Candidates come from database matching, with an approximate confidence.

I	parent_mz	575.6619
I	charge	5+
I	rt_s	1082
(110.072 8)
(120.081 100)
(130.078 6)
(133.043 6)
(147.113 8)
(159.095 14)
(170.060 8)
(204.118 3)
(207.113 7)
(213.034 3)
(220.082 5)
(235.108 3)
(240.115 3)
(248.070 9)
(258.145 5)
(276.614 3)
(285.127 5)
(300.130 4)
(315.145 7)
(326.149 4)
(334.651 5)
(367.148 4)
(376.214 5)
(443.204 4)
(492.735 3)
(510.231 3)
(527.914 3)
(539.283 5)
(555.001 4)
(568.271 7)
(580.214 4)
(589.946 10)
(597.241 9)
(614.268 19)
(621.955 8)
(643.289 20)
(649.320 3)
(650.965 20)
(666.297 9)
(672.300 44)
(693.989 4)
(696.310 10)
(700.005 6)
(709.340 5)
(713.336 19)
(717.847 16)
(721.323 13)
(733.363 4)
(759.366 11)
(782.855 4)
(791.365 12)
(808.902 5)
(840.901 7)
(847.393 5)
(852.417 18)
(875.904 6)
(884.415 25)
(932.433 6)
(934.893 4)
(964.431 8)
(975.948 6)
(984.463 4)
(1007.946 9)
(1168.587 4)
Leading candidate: WQQGNVFSC[+57.0215]SVM[+15.9949]HEALHNH[+57.0215]YTQK
Confidence: 0.85
PTMs: carbamidomethylation on C9, oxidation on M12 and carbamidomethylation on H19
Matched intensity: 77%
Bonds covered: 16 of 22
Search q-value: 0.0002
Order taken from the database: W1-Q2, G4-N5, A15-L16, H17-N18, Y20-Q22
Annotation: 110.072: imm(H), 120.081: imm(F), 133.043: imm(C(cam)), 147.113: y1, 207.113: internal FS-28, 235.108: internal FS, 248.070: internal SC[+57.0215], 258.145: y2-17, 300.130: internal QGN, 315.145: b2, 443.204: b3, 492.735: y7^2, 527.914: y12^3, 539.283: y4, 589.946: y14^3, 597.241: b5-17, 614.268: b5, 643.289: y15^3, 649.320: y10^2, 672.300: y16^3, 696.310: b6-17, 709.340: y11-17^2, 713.336: b6, 717.847: y11^2, 721.323: y17^3, 733.363: y5, 759.366: y12-64^2, 782.855: y12-17^2, 791.365: y12^2, 808.902: y13-64^2, 840.901: y13^2, 852.417: y14-64^2, 875.904: y14-17^2, 884.415: y14^2, 932.433: y15-64^2, 964.431: y15^2, 975.948: y16-64^2, 984.463: y7, 1007.946: y16^2, 1168.587: y9

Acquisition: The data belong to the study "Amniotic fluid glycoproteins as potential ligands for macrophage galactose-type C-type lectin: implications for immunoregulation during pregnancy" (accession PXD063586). The sample comes from Homo sapiens. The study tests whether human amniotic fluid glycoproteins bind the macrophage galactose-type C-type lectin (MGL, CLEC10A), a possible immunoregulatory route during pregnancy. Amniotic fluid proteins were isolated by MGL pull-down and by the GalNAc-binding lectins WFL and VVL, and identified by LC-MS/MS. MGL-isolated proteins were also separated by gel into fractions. Experimental condition: material: amniotic fluid. The peptides come from proteins digested with trypsin. For these measurements the instrument was Orbitrap Exploris 480.